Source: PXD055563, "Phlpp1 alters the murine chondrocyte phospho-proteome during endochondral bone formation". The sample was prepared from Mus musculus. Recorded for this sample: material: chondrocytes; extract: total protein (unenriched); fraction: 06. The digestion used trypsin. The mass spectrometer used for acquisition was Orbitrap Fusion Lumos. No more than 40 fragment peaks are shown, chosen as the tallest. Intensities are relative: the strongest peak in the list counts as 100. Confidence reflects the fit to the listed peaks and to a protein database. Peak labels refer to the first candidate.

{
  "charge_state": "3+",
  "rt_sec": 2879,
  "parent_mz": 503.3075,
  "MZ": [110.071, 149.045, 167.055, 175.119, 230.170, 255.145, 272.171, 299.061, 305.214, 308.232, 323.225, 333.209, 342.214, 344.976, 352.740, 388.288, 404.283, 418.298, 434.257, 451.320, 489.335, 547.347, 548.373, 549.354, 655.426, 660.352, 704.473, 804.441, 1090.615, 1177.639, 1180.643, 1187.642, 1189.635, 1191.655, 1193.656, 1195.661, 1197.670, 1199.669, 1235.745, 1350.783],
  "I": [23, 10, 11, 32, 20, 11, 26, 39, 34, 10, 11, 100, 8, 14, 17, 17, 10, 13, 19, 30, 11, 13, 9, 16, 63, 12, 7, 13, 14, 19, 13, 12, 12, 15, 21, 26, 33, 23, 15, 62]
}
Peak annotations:
m/z 175.119: y1 +R
m/z 272.171: y2 +P
m/z 704.473: y3 +K(+304.21)
m/z 352.740: y3^2
m/z 1090.615: y7
m/z 418.298: b1 +(+304.21)-L
m/z 489.335: b2 +A
m/z 804.441: b5 +EAD
m/z 255.145: y2-NH3
m/z 305.214: intact tag
Candidate: (+304.21)-LAEADK(+304.21)PR
Confidence: 99%
Mods: a TMTpro tag on the N-terminus and a TMTpro tag on K6
Formula: C54[13C]14H116N14[15N]4O19
Theoretical neutral mass: 1506.9015 Da
Precursor mass error: -0.6 ppm
Explained intensity: 21%
Bonds covered: 5 of 7
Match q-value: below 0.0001
Protein match: Ribosome biogenesis protein NOP53 (Nop53, Q8BK35)
Taxon: Mus musculus